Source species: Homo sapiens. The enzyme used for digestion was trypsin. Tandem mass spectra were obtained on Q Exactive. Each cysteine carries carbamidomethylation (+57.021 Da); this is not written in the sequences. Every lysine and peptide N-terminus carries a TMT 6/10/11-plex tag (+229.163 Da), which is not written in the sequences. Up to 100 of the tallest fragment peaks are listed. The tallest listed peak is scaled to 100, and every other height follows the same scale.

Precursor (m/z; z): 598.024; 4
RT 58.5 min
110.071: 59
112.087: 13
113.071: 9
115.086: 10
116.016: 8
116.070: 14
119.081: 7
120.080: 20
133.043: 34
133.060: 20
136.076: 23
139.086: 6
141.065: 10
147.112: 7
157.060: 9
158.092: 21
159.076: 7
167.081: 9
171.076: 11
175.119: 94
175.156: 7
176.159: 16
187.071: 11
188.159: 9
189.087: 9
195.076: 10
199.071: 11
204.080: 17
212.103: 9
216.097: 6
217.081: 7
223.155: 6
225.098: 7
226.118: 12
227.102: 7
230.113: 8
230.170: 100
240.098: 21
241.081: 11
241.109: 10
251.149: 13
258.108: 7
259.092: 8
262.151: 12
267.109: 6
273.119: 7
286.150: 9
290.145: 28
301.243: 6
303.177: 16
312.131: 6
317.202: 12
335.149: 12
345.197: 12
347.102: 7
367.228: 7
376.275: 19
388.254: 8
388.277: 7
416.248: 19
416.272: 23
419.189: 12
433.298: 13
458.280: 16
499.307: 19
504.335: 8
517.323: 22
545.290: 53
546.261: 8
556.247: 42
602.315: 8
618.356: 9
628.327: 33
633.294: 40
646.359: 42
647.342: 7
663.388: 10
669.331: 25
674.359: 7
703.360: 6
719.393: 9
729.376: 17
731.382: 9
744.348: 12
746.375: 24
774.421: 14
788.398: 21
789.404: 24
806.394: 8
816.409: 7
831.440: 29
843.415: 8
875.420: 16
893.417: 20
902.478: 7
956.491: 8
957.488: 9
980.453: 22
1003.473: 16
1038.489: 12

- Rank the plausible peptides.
  WETTSCADTQSSHLHEDR
P(correct): 99%

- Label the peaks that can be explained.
  230.170: tag ion, 175.119: y(1)+, 110.071: imm H, 545.290: b(2)+, 556.247: y(4)+, 133.043: imm C(cam), 628.327: b(3)-H2O+, 290.145: y(2)+, 669.331: y(5)+, 980.453: y(8)+, 158.092: y(1)-NH3+, 893.417: y(7)+, 416.248: b(1)+, 729.376: b(4)-H2O+, 112.087: imm R-NH3, 419.189: y(3)+, 806.394: y(6)+, 388.254: a(1)+, 816.409: b(5)-H2O+, 347.102: int. CAD, 273.119: y(2)-NH3+, 312.131: int. SSH

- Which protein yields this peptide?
  Tapasin-related protein (TAPBPL, Q9BX59), residues 443 to 460.

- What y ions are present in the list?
  y1, y2, y3, y4, y5, y6, y7 and y8.

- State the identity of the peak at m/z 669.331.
  You are looking at y(5)+ at m/z 669.331, which corresponds to the last 5 residues (LHEDR), charge 1+.

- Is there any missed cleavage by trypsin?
  No, none.